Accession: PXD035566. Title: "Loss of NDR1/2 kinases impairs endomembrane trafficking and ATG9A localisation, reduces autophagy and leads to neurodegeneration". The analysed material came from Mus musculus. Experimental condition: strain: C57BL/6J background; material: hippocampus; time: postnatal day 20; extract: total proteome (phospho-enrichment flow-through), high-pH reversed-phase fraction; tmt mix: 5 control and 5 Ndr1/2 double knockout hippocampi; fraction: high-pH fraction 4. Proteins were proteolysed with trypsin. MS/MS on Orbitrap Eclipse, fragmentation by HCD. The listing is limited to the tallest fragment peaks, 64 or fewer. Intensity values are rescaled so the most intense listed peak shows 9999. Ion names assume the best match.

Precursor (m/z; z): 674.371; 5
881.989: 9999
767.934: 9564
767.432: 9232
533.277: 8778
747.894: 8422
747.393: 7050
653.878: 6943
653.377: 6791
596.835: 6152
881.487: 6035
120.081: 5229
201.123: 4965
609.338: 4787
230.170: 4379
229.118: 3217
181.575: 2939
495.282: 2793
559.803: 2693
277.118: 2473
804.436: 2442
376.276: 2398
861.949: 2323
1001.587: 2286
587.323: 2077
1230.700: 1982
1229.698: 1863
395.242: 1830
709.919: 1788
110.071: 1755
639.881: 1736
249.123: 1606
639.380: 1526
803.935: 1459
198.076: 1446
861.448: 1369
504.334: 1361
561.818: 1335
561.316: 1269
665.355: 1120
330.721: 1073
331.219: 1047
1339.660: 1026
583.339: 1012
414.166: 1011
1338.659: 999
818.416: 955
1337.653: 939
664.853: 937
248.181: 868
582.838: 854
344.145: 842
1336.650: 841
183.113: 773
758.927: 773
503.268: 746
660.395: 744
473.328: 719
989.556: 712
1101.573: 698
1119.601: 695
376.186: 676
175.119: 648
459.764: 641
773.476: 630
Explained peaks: b14^2 13C at 881.989 | b12^2 13C at 767.934 | b12^2 at 767.432 | b3 at 533.277 | y10^2 13C at 747.894 | y10^2 at 747.393 | b10^2 13C at 653.878 | b10^2 at 653.377 | b9^2 at 596.835 | b14^2 at 881.487 | F immonium at 120.081 | int(ID-CO) at 201.123 | y8^2 at 609.338 | tag ion at 230.170 | int(ID) at 229.118 | y6^2 at 495.282 | y7^2 at 559.803 | int(FE) at 277.118 | y11^2 13C at 804.436 | y1 at 376.276 | y12^2 13C at 861.949 | y4^2 at 395.242 | b11^2 at 709.919 | H immonium at 110.071 | int(FE-CO) at 249.123 | y11^2 at 803.935 | y12^2 at 861.448 | y2 at 504.334 | b8^2 13C at 561.818 | b8^2 at 561.316 | y9-H2O^2 13C at 665.355 | y3^2 at 330.721 | b1 at 331.219 | y9-H2O^2 at 664.853 | int(DID) at 344.145 | b7-NH3^2 at 503.268 | y6 at 989.556 | y7-NH3 at 1101.573 | int(DIF) at 376.186 | y5^2 at 459.764
Best candidate: (+229.16)-TSDHRPVVALIDIDIFEVEAEERQK(+229.16)
Match confidence: confident, 99%
Lower-ranked matches: none
Mods: a TMT 6/10/11-plex tag on the N-terminus and a TMT 6/10/11-plex tag on K25
Formula: C143[13C]8H245N37[15N]2O47
Calculated monoisotopic mass: 3366.8189 Da
Bonds covered: 18 of 24
Protein: Synaptojanin-1 (Synj1, Q8CHC4)
Species: Mus musculus
Residues whose order the peaks leave open: S2-D3, H4-V8, F16-E17